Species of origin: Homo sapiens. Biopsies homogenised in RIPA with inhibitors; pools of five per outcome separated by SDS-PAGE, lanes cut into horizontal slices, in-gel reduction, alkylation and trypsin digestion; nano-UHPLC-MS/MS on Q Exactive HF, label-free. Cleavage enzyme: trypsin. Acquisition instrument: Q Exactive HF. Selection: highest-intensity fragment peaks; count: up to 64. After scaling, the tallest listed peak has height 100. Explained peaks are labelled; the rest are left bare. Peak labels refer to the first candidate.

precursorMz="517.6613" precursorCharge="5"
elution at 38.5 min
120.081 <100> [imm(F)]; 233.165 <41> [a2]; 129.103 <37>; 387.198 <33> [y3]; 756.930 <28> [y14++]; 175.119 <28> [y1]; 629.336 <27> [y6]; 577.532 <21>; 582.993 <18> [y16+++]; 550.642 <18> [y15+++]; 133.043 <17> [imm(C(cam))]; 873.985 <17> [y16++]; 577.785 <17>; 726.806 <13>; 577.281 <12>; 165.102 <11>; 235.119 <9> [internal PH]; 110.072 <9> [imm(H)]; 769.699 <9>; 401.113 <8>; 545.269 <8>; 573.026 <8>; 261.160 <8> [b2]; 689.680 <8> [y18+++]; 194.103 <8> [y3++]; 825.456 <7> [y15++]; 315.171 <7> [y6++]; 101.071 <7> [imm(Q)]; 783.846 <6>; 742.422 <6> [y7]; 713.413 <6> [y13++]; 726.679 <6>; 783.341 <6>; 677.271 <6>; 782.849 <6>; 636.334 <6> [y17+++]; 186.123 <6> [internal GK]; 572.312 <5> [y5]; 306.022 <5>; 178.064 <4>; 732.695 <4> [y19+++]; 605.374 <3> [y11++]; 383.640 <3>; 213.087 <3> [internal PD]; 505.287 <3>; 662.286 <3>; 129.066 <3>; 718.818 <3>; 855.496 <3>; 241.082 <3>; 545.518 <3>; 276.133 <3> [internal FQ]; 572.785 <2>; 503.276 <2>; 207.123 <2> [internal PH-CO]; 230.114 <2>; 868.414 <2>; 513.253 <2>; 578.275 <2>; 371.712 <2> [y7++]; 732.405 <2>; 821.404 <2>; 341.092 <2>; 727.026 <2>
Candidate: LFQEC[Carbamidomethyl]C[Carbamidomethyl]PHSTDRVVLIGGKPDR
Confidence: 0.99
Close rivals: none found
Calculated mass: 2583.2686 Da
Precursor mass error: +0.6 ppm
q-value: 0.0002
Source protein: Heterogeneous nuclear ribonucleoprotein K (HNRNPK, P61978)
Organism: Homo sapiens